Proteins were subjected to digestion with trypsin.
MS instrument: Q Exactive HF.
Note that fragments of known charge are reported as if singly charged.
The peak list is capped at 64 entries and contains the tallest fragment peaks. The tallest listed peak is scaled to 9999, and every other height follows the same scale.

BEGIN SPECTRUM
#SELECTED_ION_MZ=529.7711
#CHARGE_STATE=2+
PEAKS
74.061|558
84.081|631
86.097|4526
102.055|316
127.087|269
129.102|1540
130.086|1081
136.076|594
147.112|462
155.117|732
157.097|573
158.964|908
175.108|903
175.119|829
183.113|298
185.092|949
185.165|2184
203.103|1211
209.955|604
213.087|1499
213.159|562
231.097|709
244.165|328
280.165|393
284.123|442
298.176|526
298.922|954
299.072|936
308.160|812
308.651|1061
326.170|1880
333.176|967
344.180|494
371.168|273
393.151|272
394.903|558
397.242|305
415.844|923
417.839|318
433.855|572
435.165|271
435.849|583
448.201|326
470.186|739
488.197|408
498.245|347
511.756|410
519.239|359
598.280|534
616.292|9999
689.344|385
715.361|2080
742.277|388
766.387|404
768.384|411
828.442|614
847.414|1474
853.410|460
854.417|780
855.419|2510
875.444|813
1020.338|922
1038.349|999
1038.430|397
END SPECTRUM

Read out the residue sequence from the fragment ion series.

Precursor m/z = 529.7711, charge = 2+, neutral mass = 1057.528 Da.

y ions in order from the C-terminus, measured from water plus a proton (19.018):
y1 147.112: +128.094 = K
y? 333.176: +186.064 = possibly W, or A + D, or E + G
y? 448.201: +115.025 = D
y? 519.239: +71.038 = A
y? 616.292: +97.053 = P
y? 715.361: +99.069 = V
y? 828.442: +113.081 = L/I
How far from the last y ion to MH+? 230.09 = possibly E + T, or M + V

For the b series, read from the N-terminus and start from a proton (1.007):
b2 231.097: +230.090 = possibly E + T, or M + V
b3 344.180: +113.083 = L/I

Combined: <gap 230.090>LVPAD<gap 186.064>K. These steps give only the mass of each gap. Read L as L or I.

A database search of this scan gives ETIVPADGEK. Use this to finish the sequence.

Gap 230.090 -> ET (230.090)
Gap 186.064 -> GE (186.064)
Calculated mass 1057.529 Da; observed 1057.528 Da.

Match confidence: 0.99
Peaks accounted for: y1 +K = 147.112, y3 +GE = 333.176, y4 +D = 448.201, y5 +A = 519.239, y6 +P = 616.292, y6 2+ = 308.651, y7 +V = 715.361, y8 +I = 828.442, b2 +ET = 231.097, b3 +I = 344.180, y1-H2O = 129.102, y1-NH3 = 130.086, y6-H2O = 598.280, b2-H2O = 213.087, b3-H2O = 326.170, a1 = 102.055, a2 = 203.103, internal-IV-CO = 185.165, internal-IV = 213.159, internal-PAD = 284.123, internal-PADGE = 470.186, imm(T) = 74.061, imm(K-NH3) = 84.081, imm(L/I) = 86.097